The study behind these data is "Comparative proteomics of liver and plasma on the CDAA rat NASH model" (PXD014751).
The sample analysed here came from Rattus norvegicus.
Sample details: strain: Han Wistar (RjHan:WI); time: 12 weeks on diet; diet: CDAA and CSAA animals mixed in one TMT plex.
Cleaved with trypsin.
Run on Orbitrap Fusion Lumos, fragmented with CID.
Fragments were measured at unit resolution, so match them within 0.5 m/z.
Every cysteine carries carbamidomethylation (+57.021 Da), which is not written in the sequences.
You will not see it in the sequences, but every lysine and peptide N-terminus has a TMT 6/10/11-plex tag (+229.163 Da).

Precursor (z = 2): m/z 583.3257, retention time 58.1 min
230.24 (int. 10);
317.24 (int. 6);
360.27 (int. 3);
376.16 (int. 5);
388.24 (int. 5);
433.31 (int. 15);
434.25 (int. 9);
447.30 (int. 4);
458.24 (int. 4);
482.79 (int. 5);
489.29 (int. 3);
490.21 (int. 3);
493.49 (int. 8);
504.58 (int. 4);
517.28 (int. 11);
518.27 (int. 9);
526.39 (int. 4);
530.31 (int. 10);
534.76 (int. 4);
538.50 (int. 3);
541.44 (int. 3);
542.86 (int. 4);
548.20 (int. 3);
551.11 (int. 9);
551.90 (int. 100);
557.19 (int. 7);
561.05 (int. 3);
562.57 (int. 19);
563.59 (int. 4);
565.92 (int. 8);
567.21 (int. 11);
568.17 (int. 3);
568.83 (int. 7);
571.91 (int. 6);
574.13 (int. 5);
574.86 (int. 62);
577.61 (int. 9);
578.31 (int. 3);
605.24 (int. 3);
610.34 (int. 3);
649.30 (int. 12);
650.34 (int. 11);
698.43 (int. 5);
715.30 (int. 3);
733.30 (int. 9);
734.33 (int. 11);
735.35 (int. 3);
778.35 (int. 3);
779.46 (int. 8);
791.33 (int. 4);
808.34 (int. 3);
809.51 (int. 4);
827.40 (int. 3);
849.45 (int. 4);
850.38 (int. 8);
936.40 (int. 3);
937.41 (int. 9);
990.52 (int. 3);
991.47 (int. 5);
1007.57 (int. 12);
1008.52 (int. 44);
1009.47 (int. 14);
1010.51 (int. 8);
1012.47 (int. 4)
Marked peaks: {"376.16": "y1 +K", "433.31": "y2 +G", "562.57": "y3 +E", "649.30": "y4 +S", "778.35": "y5 +E", "849.45": "y6 +A", "317.24": "b1 +S", "388.24": "b2 +A", "517.28": "b3 +E", "733.30": "b5 +SE", "715.30": "b5-18", "360.27": "a2", "489.29": "a3", "563.59": "y3+i"}
Interpretation: SAESEGK
Match confidence: 99%
PTMs: only the fixed ones
Calculated mass: 1164.6392 Da
Error: -2.0 ppm
Intensity explained: 17%
Bond coverage: 6 of 6
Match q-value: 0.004
Protein: ATP-binding cassette, subfamily A (ABC1), member 8a (Abca8a, D3ZCF8)
Taxon: Rattus norvegicus
Specificity: one end was not made by the enzyme
Order taken from the database: none